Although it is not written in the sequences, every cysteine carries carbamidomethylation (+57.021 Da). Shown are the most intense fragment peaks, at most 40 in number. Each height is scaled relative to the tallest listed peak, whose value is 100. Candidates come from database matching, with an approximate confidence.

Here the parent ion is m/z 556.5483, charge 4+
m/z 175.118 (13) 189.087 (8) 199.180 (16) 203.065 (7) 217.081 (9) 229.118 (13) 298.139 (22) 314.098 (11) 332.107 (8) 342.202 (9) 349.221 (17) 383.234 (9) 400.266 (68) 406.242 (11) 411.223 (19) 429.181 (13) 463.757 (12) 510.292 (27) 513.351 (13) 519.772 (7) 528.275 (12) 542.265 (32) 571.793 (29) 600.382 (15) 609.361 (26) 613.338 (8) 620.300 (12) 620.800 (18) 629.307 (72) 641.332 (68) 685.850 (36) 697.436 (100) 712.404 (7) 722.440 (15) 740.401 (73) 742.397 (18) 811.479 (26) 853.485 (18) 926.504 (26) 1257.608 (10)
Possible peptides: {"MPAEIVVLLDSEDNPSLPKR": 0.99}
Molecular formula: C97H163N25O32S
Theoretical neutral mass: 2222.1617 Da
Intensity explained: 95%
From protein: Spindlin interactor and repressor of chromatin-binding protein (SPINDOC, Q9BUA3)
Taxon: Homo sapiens
Neutral mass: 2222.164 Da
Residues the ladder does not order: M1-E4, P18-K19
Explained peaks: 175.118 (y1), 189.087 (internal SE-CO), 203.065 (internal DS), 217.081 (internal SE), 229.118 (internal LD), 298.139 (internal PAE), 314.098 (internal DSE-H2O), 332.107 (internal DSE), 342.202 (internal EIV), 349.221 (y6^2), 400.266 (y3), 406.242 (y7^2), 411.223 (internal PAEI), 429.181 (b4), 463.757 (y8^2), 510.292 (internal PAEIV), 513.351 (y4), 528.275 (y9^2), 542.265 (b5), 571.793 (y10^2), 600.382 (y5), 609.361 (internal PAEIVV), 613.338 (a6), 620.300 (y11-H2O^2), 620.800 (y11-H2O^2 13C), 629.307 (y11^2), 641.332 (b6), 685.850 (y12^2), 697.436 (y6), 712.404 (a7), 740.401 (b7), 742.397 (y13^2), 811.479 (y7), 853.485 (b8), 926.504 (y8), 1257.608 (y11)

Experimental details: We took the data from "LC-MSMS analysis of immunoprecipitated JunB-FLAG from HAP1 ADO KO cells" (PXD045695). The sample was taken from Homo sapiens. Experimental condition: strain: HAP1; material: cells; genotype: ADO knockout, transfected with JUNB-FLAG plasmid; health: chronic myelogenous leukemia derived cell line; treatment: non-targeting control siRNA; dose: 25 nM siRNA; medium: IMDM; extract: JUNB-FLAG immunoprecipitation (Flag-Trap), Arg-C digest. Acquired on Orbitrap Eclipse with HCD.